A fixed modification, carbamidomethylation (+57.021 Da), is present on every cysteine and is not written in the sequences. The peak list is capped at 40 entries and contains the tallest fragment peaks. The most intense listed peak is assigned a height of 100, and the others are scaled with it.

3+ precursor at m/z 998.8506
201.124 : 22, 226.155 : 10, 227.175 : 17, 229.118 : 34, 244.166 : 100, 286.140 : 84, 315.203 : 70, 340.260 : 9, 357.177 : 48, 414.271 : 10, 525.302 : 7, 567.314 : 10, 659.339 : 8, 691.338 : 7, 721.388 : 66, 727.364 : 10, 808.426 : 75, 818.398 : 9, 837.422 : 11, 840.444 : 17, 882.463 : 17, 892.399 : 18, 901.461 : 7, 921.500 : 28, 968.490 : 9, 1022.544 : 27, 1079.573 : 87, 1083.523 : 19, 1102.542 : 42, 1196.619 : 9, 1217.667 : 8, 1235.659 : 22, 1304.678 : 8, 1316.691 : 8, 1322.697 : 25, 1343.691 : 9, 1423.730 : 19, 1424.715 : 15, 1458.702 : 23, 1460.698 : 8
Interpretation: N(deam)LGAPIGSGLSDLFDLTSGVGTLSGSYVAPK, firm
Modifications: deamidation on N1 | Molecular formula: C133H212N32O46 | Theoretical neutral mass: 2993.5233 Da | Share of listed intensity explained: 80% | Backbone bonds with an ion: 20 of 30 | Source protein: AP-1 complex subunit beta-1 (AP1B1, Q10567) | Protein's organism: Homo sapiens
Labelled peaks:
m/z 201.124: a2
m/z 226.155: y2-H2O
m/z 229.118: b2
m/z 244.166: y2
m/z 286.140: b3
m/z 315.203: y3
m/z 357.177: b4
m/z 414.271: y4
m/z 525.302: int(PIGSGL)
m/z 567.314: b6
m/z 721.388: y7
m/z 808.426: y8
m/z 921.500: y9
m/z 968.490: b11
m/z 1022.544: y10
m/z 1079.573: y11
m/z 1083.523: b12
m/z 1196.619: b13
m/z 1217.667: y13-H2O
m/z 1235.659: y13
m/z 1304.678: y14-H2O
m/z 1322.697: y14
m/z 1343.691: b14
m/z 1423.730: y15
m/z 1458.702: b15

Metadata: The sample is from Homo sapiens. Experimental condition: material: monocyte culture supernatant (secretome); method: SDS-PAGE in-gel digest, nanoLC-MS/MS Q Exactive HCD, label-free. The fragmentation method was HCD.